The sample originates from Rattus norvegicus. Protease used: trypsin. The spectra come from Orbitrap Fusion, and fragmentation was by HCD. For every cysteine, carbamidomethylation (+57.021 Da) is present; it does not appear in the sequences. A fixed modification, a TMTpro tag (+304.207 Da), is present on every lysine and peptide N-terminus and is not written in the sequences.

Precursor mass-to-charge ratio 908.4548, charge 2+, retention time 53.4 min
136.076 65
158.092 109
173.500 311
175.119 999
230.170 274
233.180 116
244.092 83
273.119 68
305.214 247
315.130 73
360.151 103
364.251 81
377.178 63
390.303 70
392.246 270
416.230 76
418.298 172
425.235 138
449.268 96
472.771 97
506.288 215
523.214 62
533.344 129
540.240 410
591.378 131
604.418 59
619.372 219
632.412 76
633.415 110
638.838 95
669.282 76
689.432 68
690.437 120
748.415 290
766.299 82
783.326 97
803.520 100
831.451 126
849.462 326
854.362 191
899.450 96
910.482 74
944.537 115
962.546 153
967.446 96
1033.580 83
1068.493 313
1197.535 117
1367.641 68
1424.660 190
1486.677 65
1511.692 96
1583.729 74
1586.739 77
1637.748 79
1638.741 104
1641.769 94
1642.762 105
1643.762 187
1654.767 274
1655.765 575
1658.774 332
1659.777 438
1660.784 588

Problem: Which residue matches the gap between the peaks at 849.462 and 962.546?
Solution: The step is 113.084; leucine or isoleucine (L/I) has residue mass 113.084 and matches it.

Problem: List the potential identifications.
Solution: SGGIETIANEYSDR
How sure: 99%

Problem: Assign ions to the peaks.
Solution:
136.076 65 imm. Y
158.092 109 y1-NH3
173.500 311 ?
175.119 999 y1
230.170 274 ?
233.180 116 ?
244.092 83 int. NE
273.119 68 y2-NH3
305.214 247 cleaved tag
315.130 73 int. ANE
360.151 103 y3-NH3
364.251 81 a1
377.178 63 y3
390.303 70 ?
392.246 270 b1
416.230 76 ?
418.298 172 ?
425.235 138 ?
449.268 96 b2
472.771 97 ?
506.288 215 b3
523.214 62 y4-NH3
533.344 129 ?
540.240 410 y4
591.378 131 a4
604.418 59 ?
619.372 219 b4
632.412 76 ?
633.415 110 ?
638.838 95 ?
669.282 76 y5
689.432 68 ?
690.437 120 ?
748.415 290 b5
766.299 82 y6-NH3
783.326 97 y6
803.520 100 ?
831.451 126 b6-H2O
849.462 326 b6
854.362 191 y7
899.450 96 prec-H2O^2+
910.482 74 ?
944.537 115 b7-H2O
962.546 153 b7
967.446 96 y8
1033.580 83 b8
1068.493 313 y9
1197.535 117 y10
1367.641 68 y12
1424.660 190 y13
1486.677 65 ?
1511.692 96 ?
1583.729 74 ?
1586.739 77 ?
1637.748 79 ?
1638.741 104 ?
1641.769 94 ?
1642.762 105 ?
1643.762 187 ?
1654.767 274 ?
1655.765 575 ?
1658.774 332 ?
1659.777 438 ?
1660.784 588 ?

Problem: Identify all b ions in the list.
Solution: b1, b2, b3, b4, b5, b6, b7 and b8.